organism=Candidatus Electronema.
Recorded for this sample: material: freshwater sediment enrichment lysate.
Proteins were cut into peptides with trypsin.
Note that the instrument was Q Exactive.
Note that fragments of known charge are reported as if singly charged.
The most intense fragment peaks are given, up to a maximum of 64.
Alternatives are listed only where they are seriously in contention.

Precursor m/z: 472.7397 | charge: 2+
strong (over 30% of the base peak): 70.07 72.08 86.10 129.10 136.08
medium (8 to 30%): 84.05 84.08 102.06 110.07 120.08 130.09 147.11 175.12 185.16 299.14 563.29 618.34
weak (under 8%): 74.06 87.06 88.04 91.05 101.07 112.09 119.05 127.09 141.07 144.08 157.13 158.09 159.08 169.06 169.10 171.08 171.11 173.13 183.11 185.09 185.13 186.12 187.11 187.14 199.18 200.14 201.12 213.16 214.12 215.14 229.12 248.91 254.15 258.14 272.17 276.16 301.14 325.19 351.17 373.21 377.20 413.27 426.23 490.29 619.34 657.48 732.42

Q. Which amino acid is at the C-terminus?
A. K (lysine).

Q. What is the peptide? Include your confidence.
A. YYAGLTEK 0.98

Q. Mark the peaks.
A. 74.06 = Imm-T, 84.05 = Imm-E-H2O, 84.08 = Imm-K-NH3, 86.10 = Imm-L/I, 102.06 = Imm-E, 129.10 = y1-H2O, 130.09 = y1-NH3, 136.08 = Imm-Y, 147.11 = y1, 171.11 = internal GL, 187.14 = internal LT-CO, 215.14 = internal LT, 258.14 = y2-H2O, 276.16 = y2, 299.14 = a2, 377.20 = y3, 490.29 = y4, 618.34 = y6

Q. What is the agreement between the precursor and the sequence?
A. Using the theoretical m/z of 472.7398, one obtains an error of -0.3 ppm.

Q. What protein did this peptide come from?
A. sulfate adenylyltransferase (CDV28_10753, A0A521G2Z1), residues 404 to 411.